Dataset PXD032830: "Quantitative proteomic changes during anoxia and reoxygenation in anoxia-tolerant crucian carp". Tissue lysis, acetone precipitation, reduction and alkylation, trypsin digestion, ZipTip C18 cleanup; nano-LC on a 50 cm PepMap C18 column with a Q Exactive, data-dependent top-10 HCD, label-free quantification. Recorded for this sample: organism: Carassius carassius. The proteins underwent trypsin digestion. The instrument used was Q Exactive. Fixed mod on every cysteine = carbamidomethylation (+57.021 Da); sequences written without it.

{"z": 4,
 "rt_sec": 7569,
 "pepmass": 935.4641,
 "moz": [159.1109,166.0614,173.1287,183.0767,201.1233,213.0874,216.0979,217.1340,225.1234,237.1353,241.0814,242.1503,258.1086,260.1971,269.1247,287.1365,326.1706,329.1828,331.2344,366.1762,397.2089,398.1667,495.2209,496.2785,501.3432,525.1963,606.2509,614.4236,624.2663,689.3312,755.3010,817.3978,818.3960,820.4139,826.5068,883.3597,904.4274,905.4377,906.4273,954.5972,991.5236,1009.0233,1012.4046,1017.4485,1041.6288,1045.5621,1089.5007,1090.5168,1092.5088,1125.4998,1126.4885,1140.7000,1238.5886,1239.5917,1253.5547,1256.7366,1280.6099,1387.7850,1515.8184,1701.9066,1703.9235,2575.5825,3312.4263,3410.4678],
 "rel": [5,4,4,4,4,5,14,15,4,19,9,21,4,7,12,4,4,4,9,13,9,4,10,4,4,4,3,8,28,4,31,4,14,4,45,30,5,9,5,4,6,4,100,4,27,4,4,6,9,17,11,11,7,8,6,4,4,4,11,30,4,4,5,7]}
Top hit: VHEEEMQELQASLQASQVSVEMDVSKPDLAVALK (90%)
Formula: C159H264N42O57S2 | Calculated monoisotopic mass: 3737.8492 Da | Error: -5.9 ppm | Share of listed intensity explained: 74% | Bond coverage: 19 of 33 | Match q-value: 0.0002 | Measured neutral mass: 3737.827 Da | Residues whose order the peaks leave open: V1-H2, A11-V18, S19-V20, E21-D23, P27-D28, A30-V31, L33-K34
Peak labels: 173.13 [int. SL-CO] | 201.12 [int. SL] | 213.09 [int. PD] | 216.10 [int. SQ] | 237.14 [b2] | 242.15 [int. LQ] | 258.11 [int. QE] | 260.20 [y2] | 269.12 [int. QAS-H2O] | 287.14 [int. QAS] | 326.17 [int. PDL] | 329.18 [int. SLQ] | 331.23 [y3] | 366.18 [b3] | 397.21 [int. PDLA] | 495.22 [b4] | 496.28 [int. PDLAV] | 501.34 [y5] | 525.20 [int. HEEE] | 606.25 [b5-H2O] | 614.42 [y6] | 624.27 [b5] | 755.30 [b6] | 826.51 [y8] | 883.36 [b7] | 954.60 [y9] | 1012.40 [b8] | 1041.63 [y10] | 1125.50 [b9] | 1140.70 [y11] | 1253.55 [b10] | 1515.82 [y14] | 1701.91 [y16]